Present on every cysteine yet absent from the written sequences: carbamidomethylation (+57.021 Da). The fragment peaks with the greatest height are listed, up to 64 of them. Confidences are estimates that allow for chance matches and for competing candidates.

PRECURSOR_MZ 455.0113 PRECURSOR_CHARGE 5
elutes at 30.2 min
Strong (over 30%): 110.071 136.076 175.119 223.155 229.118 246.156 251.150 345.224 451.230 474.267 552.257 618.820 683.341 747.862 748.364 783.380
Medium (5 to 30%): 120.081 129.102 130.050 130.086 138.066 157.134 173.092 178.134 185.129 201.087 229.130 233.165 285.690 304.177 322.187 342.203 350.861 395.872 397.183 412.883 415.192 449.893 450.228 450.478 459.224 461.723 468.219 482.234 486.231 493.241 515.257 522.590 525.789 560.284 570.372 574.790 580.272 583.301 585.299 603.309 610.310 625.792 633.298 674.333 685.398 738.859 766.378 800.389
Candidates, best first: {"EREAENFHEDDDVDVRPAK": "possible"}
Annotation:
110.071 imm(H)
120.081 imm(F)
129.102 y1-H2O
130.086 y1-NH3
285.690 y5^2
397.183 b3-H2O
415.192 b3
468.219 b4-H2O
486.231 b4
570.372 y5
685.398 y6
Probable second peptide in the scan: HIAEEADRKYEEVAR (4+, m/z 454.73): y1 175.119, y2 246.156, b2 251.150, b3 322.187, y3 345.224, b4 451.230, y4 474.267, b5 580.272, y5 603.309, y6 766.378

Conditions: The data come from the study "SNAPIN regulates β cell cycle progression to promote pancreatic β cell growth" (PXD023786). Biological source: Mus musculus. Digest: trypsin. Spectra from Orbitrap Fusion Lumos, fragmentation method HCD.